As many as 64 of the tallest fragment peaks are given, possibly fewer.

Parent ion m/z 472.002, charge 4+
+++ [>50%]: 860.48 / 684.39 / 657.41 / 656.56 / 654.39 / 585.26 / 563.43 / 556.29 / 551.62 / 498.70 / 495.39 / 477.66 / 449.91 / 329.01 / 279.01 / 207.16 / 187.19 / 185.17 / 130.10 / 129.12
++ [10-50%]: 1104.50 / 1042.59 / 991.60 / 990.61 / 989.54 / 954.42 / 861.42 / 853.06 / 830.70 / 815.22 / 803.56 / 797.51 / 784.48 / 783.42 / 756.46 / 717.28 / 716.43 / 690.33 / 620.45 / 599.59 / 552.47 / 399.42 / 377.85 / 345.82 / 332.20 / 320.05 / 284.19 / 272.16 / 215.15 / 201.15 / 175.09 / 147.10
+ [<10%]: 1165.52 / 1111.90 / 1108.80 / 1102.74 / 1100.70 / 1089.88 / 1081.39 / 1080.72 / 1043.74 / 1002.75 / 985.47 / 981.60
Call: QRNWVVLEGLNTHYR, near certain
Molecular formula: C84H129N27O23
Bond coverage: 8 of 14
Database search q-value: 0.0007
From protein: Large ribosomal subunit protein uL24m (Mrpl24, Q9CQ06)
Residues: 82-96
Organism: Mus musculus
Order not fixed by the main ion series: Q1-W4, N11-Y14
What each peak is: 175.09 [y1]; 345.82 [y5++]; 495.39 [y8++]; 551.62 [y9++]; 585.26 [b4]; 684.39 [b5]; 690.33 [y5]; 783.42 [b6]; 784.48 [b6 isotope]; 803.56 [y6]; 860.48 [y7]; 861.42 [y7 isotope]; 989.54 [y8]; 1102.74 [y9]

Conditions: The sample comes from Mus musculus. Experimental condition: strain: Swiss; material: brain synaptic membrane fraction; time: postnatal day 15; extract: immunoprecipitation, on-bead tryptic digest. Proteolysis was carried out with trypsin. Fragmentation: HCD; instrument: Orbitrap Fusion Lumos. Low-resolution MS/MS; allow 0.5 m/z on fragment masses.